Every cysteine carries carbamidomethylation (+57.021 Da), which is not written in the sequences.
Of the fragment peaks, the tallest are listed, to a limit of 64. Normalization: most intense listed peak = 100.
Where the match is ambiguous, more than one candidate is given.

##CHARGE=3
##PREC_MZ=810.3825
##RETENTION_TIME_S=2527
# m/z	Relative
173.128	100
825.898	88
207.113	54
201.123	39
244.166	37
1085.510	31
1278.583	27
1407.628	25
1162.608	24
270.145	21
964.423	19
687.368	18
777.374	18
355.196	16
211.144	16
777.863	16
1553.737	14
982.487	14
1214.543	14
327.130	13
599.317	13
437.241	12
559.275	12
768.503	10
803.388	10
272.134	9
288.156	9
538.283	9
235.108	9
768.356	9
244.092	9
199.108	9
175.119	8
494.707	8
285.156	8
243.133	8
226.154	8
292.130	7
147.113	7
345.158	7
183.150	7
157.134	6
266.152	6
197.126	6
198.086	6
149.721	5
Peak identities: y1 +K = 147.113, y2 +P = 244.166, y5 +ADE = 559.275, y6 +K = 687.368, y10 = 1085.510, y14 = 1553.737, y14++ = 777.374, y15++ +P = 825.898, b2 +SI = 201.123, b3 +S = 288.156, y2-H2O = 226.154, y3-H2O = 355.196, b3-H2O = 270.145, a2 = 173.128, int(PL-CO) = 183.150, int(SF-CO) = 207.113, int(PL) = 211.144, int(SF) = 235.108, int(LE) = 243.133, int(SFG) = 292.130, int(EPPL) = 437.241
Shortlist:
  SISFGGTEPPLEEGPEDKADEPK, probability 90%
PTMs: none | Monoisotopic mass: 2428.1282 Da | Mass error: -1.0 ppm | Share of listed intensity explained: 65% | Backbone bonds with an ion: 9 of 22 | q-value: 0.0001 | Species: Madurella mycetomatis | Neutral mass: 2428.126 Da

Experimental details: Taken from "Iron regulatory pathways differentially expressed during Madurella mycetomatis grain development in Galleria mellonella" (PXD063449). The sample under study is from Madurella mycetomatis. Sample conditions: strain: MM55; material: mycelia; treatment: iron limitation; time: 7 days; medium: iron-deplete yeast nitrogen base with glucose and glutamine, pH 6.5; extract: SDS lysate, FASP tryptic digest. The digesting enzyme was trypsin. Spectra were recorded on Q Exactive using HCD fragmentation.